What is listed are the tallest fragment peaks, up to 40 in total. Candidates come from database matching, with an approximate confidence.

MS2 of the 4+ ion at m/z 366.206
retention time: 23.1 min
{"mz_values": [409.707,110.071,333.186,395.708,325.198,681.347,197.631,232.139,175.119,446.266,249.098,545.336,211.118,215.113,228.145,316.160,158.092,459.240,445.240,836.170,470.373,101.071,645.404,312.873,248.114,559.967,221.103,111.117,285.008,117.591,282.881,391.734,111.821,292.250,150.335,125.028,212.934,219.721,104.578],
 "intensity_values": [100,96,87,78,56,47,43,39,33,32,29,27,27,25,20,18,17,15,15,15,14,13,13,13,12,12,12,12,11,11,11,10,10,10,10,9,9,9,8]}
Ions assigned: y(1) at 175.119, y(2) at 232.139, y(3) at 333.186, y(4) at 446.266, y(5) at 545.336, b(2) at 228.145, b(3) at 325.198, b(6) at 681.347, b(7)(2+) at 409.707, b(8)(2+) at 459.240, y(1)-17 at 158.092, y(2)-17 at 215.113, y(3)-17 at 316.160, b(2)-17 at 211.118, imm(Q) at 101.071, imm(H) at 110.071
Proposed sequence: ARPPMQHVVITGR [0.99]
PTMs: none; Chemical formula: C63H108N22O16S; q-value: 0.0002; Organism: Nitrospira moscoviensis; Residues whose order the peaks leave open: A1-R2, P4-Q6

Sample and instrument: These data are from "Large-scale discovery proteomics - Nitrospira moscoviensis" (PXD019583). The sample was sourced from Nitrospira moscoviensis. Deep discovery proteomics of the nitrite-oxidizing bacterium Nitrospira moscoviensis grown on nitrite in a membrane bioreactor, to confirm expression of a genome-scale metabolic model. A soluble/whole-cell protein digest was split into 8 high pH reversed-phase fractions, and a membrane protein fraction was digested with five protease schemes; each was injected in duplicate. Conditions of this sample: run type: fraction series; strain: M-1; genome: NZ_CP011801.1; material: cells; medium: NOB mineral salts medium with nitrite; setting: membrane bioreactor, steady state; extract: soluble protein fraction, high pH reversed-phase fractionated; fraction: high pH fraction 7. Protein cleavage by trypsin. Mass spectrometer: Q Exactive.